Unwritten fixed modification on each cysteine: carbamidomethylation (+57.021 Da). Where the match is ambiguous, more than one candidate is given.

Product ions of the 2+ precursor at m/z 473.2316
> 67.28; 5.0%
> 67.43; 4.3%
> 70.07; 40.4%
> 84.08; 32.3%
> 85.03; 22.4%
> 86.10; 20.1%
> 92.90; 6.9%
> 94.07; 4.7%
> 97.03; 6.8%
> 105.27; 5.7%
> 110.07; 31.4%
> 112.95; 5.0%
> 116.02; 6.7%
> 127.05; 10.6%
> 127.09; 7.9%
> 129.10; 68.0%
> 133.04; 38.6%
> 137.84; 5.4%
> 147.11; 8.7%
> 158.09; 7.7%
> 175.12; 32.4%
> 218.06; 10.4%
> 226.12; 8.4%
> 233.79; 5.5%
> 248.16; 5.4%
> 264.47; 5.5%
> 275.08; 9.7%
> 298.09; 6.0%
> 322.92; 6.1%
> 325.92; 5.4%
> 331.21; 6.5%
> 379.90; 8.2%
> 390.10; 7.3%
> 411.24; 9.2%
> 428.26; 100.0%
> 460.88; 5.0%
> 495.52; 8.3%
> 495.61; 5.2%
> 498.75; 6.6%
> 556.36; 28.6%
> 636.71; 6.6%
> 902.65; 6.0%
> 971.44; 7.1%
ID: CGGDKPGVR
Est. probability: 99%
Modified residues: only the fixed ones | Chemical formula: C37H64N14O13S | Calculated mass: 944.4498 Da | Precursor mass error: -1.2 ppm | Backbone bonds with an ion: 6 of 8 | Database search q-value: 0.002 | Taxon: Homo sapiens | Precursor neutral mass: 944.449 Da | Termini: one end was not made by the enzyme
Ion assignments:
| m/z | ion |
|---|---|
| 428.26 | y4 |
| 70.07 | imm(P) |
| 133.04 | a1 |
| 175.12 | y1 |
| 84.08 | imm(K-NH3) |
| 556.36 | y5 |
| 218.06 | b2 |
| 275.08 | b3 |
| 411.24 | y4-NH3 |
| 158.09 | y1-NH3 |
| 390.10 | b4 |
| 331.21 | y3 |

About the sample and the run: The sample is from Homo sapiens. Conditions of this sample: material: cartilage tissue; clinical group: osteoarthritis; extract: tryptic peptide digest. The protease here was trypsin. Acquisition: HCD on Q Exactive.